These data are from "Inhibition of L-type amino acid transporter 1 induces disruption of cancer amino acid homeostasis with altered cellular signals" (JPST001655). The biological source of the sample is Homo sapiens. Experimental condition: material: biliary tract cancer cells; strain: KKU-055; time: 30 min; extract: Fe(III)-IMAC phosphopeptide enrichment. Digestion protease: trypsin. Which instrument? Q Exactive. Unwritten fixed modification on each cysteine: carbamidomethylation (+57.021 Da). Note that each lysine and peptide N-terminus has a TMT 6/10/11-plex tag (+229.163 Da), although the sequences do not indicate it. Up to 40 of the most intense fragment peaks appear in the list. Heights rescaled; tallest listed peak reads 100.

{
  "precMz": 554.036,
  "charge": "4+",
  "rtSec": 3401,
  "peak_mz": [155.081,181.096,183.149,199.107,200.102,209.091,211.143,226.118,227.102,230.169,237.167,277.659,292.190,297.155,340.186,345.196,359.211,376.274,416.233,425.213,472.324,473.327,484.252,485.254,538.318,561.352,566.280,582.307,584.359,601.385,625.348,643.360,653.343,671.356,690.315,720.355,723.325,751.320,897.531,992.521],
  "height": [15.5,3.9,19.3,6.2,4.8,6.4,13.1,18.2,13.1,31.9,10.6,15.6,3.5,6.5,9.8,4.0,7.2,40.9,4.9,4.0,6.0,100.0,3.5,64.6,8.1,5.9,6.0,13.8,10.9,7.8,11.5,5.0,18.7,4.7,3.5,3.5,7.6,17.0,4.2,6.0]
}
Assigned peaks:
  376.274 y1 +K
  473.327 y2 +P
  237.167 y2++
  601.385 y3 +Q
  897.531 y7
  359.211 b1 +E
  416.233 b2 +G
  751.320 b5 +S(ph)PA
  584.359 y3-NH3
  485.254 b3-H3PO4
  582.307 b4-H3PO4
  653.343 b5-H3PO4
  992.521 b8-H3PO4
  723.325 a5
  155.081 PG internal
  183.149 PL-CO internal
  199.107 EP-CO internal
  200.102 AQ internal
  209.091 EP-H2O internal
  211.143 PL internal
  226.118 QP internal
  227.102 EP internal
  297.155 AQP internal
  340.186 PLE internal
  425.213 PGAAQ internal
  566.280 PLEPE internal
  230.169 intact tag
First choice: EGS(ph)PAPLEPEPGAAQPK (prob. 99%)
Mods: phosphorylation on S3 | Molecular formula: C89[13C]8H156N21[15N]2O33P | Calculated mass: 2212.1183 Da | Explained intensity: 86% | Bond coverage: 7 of 16 | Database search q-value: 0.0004 | Protein match: Forkhead box protein K2 (FOXK2, Q01167) | Location: 396-412 | Protein's organism: Homo sapiens | Measured neutral mass: 2212.115 Da | Order not fixed by the main ion series: S3-A5, P6-E10, P11-A14